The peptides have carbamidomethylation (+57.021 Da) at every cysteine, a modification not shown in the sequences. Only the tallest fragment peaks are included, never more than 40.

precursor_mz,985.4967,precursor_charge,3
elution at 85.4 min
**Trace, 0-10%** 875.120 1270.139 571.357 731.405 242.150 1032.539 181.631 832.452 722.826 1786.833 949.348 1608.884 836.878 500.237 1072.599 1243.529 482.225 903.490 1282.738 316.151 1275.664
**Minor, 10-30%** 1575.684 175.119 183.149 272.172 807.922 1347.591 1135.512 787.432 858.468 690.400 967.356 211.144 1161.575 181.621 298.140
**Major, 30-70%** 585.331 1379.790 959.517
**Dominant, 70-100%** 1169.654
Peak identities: 175.119 y(1) +R, 272.172 y(2) +P, 571.357 y(5) +TVV, 787.432 y(7) +SE, 858.468 y(8) +A, 959.517 y(9) +T, 1072.599 y(10) +L, 1169.654 y(11) +P, 585.331 y(11) 2+, 1282.738 y(12) +L, 1379.790 y(13) +P, 690.400 y(13) 2+, 316.151 b(3) +DSL, 1135.512 b(11), 1347.591 b(13) +PD, 722.826 b(14) 2+ +P, 1575.684 b(15) +M, 836.878 b(16) 2+ +P, 298.140 b(3)-H2O, 500.237 b(5)-H2O, 183.149 PL-CO internal, 211.144 PL internal
Peptide call: DSLTTADSSKEPDPMPLPLTASETVVPR
Assignment confidence: 99%
Runners-up: -
Mods: none
Calculated mass: 2953.4590 Da
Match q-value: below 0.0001
Precursor neutral mass: 2953.468 Da
Stretches of unproven order: D1-L3, T4-E11, P12-D13, S22-E23, T24-V26
Likely interfering peptide: LAGGGPGMDREPVGLEEPVEQSSTAAQLEEATSQELVR (4+), giving 242.150 b(3), 731.405 y(6), 832.452 y(7), 903.490 y(8), 1032.539 y(9), 1161.575 y(10)

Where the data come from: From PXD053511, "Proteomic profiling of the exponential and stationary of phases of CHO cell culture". Biological source: Cricetulus griseus. Sample details: strain: CHO-K1GS (non-antibody producing); material: cell pellet; medium: CD FortiCHO with 4 mM L-glutamine; treatment: cycloheximide before harvest; dose: 100 µg/ml for 5 min; time: 96 h (exponential phase). Proteins were subjected to digestion with trypsin. Measured on Orbitrap Eclipse (HCD).